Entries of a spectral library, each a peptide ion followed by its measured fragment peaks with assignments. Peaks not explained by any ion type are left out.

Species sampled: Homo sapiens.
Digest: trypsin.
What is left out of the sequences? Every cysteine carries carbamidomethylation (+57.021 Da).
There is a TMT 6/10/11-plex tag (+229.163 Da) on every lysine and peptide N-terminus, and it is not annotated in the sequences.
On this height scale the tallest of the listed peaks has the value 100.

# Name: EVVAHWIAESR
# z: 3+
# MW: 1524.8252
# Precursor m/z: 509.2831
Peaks
110.072=100 (imm(H))
112.087=3 (imm(R-NH3))
158.093=6 (y(1)-NH3)
159.092=32 (imm(W))
175.119=8 (y(1))
185.128=3 (int(IA))
230.171=11 (tag ion)
245.125=3 (y(2)-NH3)
262.151=23 (y(2))
331.218=2 (a(1))
359.212=14 (b(1))
383.228=4 (b(5) 2+)
430.287=9 (a(2))
445.209=2 (y(4)-NH3)
458.280=28 (b(2))
462.229=16 (y(4))
529.357=7 (a(3))
557.354=35 (b(3))
575.313=23 (y(5))
600.393=10 (a(4))
628.386=47 (b(4))
761.391=20 (y(6))
765.446=4 (b(5))
//
Assignment confidence: 99%

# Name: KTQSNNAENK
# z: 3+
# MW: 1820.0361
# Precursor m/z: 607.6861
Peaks
230.170=100 (tag ion)
344.745=2 (b(2) 2+)
376.276=25 (y(1))
408.772=9 (b(3) 2+)
452.283=4 (b(4) 2+)
473.292=3 (y(2)-NH3)
490.319=36 (y(2))
509.308=12 (b(5) 2+)
557.815=4 (b(6)-NH3 2+)
559.430=3 (a(1))
566.329=18 (b(6) 2+)
587.427=11 (b(1))
601.353=4 (y(3)-H2O)
602.011=3 (precursor-NH3 3+)
619.362=34 (y(3))
666.369=4 (b(8) 2+)
688.475=3 (b(2))
690.397=20 (y(4))
804.443=7 (y(5))
918.478=3 (y(6))
1005.520=9 (y(7))
1017.611=8 (b(5))
1131.652=8 (b(6))
1234.628=8 (y(9))
//
Assignment confidence: 99%

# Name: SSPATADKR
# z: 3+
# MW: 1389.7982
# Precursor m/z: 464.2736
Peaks
112.087=30 (imm(R-NH3))
158.092=7 (y(1)-NH3)
175.119=39 (y(1))
230.171=74 (tag ion)
289.208=8 (a(1))
317.202=26 (b(1))
376.236=16 (a(2))
386.223=10 (b(2)-H2O)
404.234=100 (b(2))
494.294=10 (y(7) 2+)
537.805=5 (y(8) 2+)
544.329=24 (a(4))
572.323=86 (b(4))
645.379=9 (a(5))
655.358=18 (b(5)-H2O)
673.373=40 (b(5))
701.417=10 (y(4)-NH3)
802.461=18 (y(5)-NH3)
819.487=18 (y(5))
890.528=8 (y(6))
987.576=22 (y(7))
//
Assignment confidence: 99%

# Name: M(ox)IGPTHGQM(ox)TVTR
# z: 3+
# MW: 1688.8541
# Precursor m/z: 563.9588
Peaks
110.072=100 (imm(H))
112.087=2 (imm(R-NH3))
158.092=3 (y(1)-NH3)
175.119=14 (y(1))
230.170=21 (tag ion)
259.140=6 (y(2)-NH3)
276.167=4 (y(2))
375.233=6 (y(3))
377.205=5 (b(1))
426.291=5 (b(2)-CH4SO)
459.255=3 (y(4)-NH3)
462.296=1 (a(2))
470.252=1 (b(7) 2+)
476.286=6 (y(4))
483.314=18 (b(3)-CH4SO)
490.289=4 (b(2))
547.310=9 (b(3))
559.322=12 (y(5)-CH4SO)
681.414=26 (b(5)-CH4SO)
687.379=10 (y(6)-CH4SO)
744.399=48 (y(7)-CH4SO)
751.380=1 (y(6))
808.399=9 (y(7))
881.458=8 (y(8)-CH4SO)
982.509=3 (y(9)-CH4SO)
1079.557=1 (y(10)-CH4SO)
//
Assignment confidence: 99%